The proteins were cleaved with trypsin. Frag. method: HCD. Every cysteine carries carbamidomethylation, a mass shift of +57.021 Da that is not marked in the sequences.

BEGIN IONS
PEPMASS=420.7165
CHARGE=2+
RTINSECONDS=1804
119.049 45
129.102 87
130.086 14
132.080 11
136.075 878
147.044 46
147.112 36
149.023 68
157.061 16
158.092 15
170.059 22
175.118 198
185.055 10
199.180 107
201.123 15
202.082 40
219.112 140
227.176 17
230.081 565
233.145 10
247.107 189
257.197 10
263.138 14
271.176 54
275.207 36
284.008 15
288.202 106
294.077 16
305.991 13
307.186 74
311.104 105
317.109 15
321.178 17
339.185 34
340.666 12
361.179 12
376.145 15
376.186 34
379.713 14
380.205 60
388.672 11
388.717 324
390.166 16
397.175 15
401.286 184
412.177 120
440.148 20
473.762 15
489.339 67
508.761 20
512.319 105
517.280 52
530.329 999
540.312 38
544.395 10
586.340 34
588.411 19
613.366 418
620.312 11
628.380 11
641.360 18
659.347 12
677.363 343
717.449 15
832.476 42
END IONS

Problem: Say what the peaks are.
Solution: [(175.118, "y1 +R"), (288.202, "y2 +L"), (401.286, "y3 +I"), (530.329, "y4 +E"), (677.363, "y5 +M(+15.99)"), (339.185, "y5(2+)"), (311.104, "b2 +YM(+15.99)"), (440.148, "b3 +E"), (158.092, "y1-NH3"), (271.176, "y2-NH3"), (512.319, "y4-H2O"), (613.366, "y5-CH4SO"), (659.347, "y5-H2O"), (307.186, "y5-CH4SO(2+)"), (247.107, "b2-CH4SO"), (388.717, "precursor-CH4SO(2+)"), (199.180, "internal-IL-CO"), (227.176, "internal-IL"), (390.166, "internal-M(+15.99)EI"), (136.075, "Y immonium")]

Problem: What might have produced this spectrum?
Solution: YM(+15.99)EILR
Estimated probability: 99%